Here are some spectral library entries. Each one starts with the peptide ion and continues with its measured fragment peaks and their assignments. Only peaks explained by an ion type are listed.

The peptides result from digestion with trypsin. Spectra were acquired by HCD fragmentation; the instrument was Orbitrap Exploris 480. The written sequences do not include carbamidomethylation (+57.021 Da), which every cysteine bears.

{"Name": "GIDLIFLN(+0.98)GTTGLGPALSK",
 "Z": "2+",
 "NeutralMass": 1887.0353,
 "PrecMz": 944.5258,
 "data": [[120.081, 742, "imm F"], [129.102, 441, "y(1)-H2O"], [143.118, 1976, "a(2)"], [147.113, 417, "y(1)"], [169.097, 279, "internal PA"], [171.113, 1788, "b(2)"], [199.180, 596, "internal LI-CO"], [201.123, 1125, "internal LS"], [226.119, 447, "internal GPA"], [227.175, 558, "internal LI"], [229.118, 1487, "internal ID"], [233.165, 896, "internal IF-CO"], [234.145, 1242, "y(2)"], [261.159, 869, "internal IF"], [286.140, 10000, "b(3)"], [339.203, 358, "internal LGPA"], [342.203, 1121, "internal IDL"], [347.228, 631, "y(3)"], [371.229, 2805, "a(4)"], [374.243, 282, "internal LIF"], [381.215, 289, "b(4)-H2O"], [399.224, 5142, "b(4)"], [433.208, 1049, "internal FLN(+0.98)G"], [484.313, 1044, "a(5)"], [489.272, 305, "internal DLIF"], [512.308, 1078, "b(5)"], [515.319, 2402, "y(5)"], [554.331, 294, "y(6)-H2O"], [572.341, 4531, "y(6)"], [631.382, 560, "a(6)"], [659.376, 897, "b(6)"], [685.427, 800, "y(7)"], [742.447, 1490, "y(8)"], [843.493, 1102, "y(9)"], [1001.562, 2300, "y(11)"], [1098.579, 739, "y(12)-H2O"], [1116.589, 6187, "y(12)"], [1211.660, 438, "y(13)-H2O"], [1229.674, 2891, "y(13)"], [1358.729, 439, "y(14)-H2O"], [1376.744, 3621, "y(14)"], [1489.824, 661, "y(15)"]]}
Reliability: firm, 99%